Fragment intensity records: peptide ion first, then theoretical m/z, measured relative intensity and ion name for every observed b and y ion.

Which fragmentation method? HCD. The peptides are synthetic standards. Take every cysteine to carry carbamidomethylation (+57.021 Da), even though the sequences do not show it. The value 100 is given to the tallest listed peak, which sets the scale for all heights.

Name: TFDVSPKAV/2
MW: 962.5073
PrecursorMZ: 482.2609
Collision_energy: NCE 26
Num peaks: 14
118.086 2 y1
189.123 2 y2
249.123 33 b2
317.218 6 y3
364.150 30 b3
414.271 31 y4
431.737 4 y8(2+)
463.219 2 b4
501.303 31 y5
550.251 2 b5
600.372 22 y6
715.398 100 y7
846.436 4 b8
862.467 6 y8

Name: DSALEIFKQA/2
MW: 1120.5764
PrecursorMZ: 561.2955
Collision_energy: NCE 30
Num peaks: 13
203.066 44 b2
218.114 42 y2
274.103 100 b3
346.208 67 y3
387.187 54 b4
493.277 73 y4
516.230 58 b5
606.361 56 y5
629.314 31 b6
735.404 85 y6
776.383 8 b7
848.488 33 y7
919.525 17 y8

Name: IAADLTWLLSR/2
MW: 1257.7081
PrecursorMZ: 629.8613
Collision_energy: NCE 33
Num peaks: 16
175.119 11 y1
185.128 100 b2
256.166 13 b3
262.151 20 y2
371.193 35 b4
375.235 23 y3
484.277 3 b5
488.319 31 y4
585.324 2 b6
674.398 55 y5
771.404 2 b7
775.446 83 y6
888.530 40 y7
1003.557 42 y8
1074.594 95 y9
1145.631 48 y10

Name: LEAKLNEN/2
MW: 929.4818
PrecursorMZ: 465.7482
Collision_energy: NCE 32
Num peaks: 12
133.061 58 y1
243.134 55 b2
262.103 6 y2
314.171 7 b3
376.146 8 y3
442.266 24 b4
489.230 11 y4
555.350 8 b5
617.325 22 y5
669.393 5 b6
688.362 100 y6
817.405 43 y7

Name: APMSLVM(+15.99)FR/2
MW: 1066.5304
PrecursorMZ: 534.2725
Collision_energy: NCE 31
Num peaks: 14
169.097 32 b2
175.119 4 y1
300.138 5 b3
322.187 5 y2
387.170 6 b4
450.228 2 y7(2+)
469.223 13 y3
498.754 58 y8(2+)
500.254 3 b5
568.291 34 y4
681.375 25 y5
768.407 100 y6
899.448 69 y7
996.501 5 y8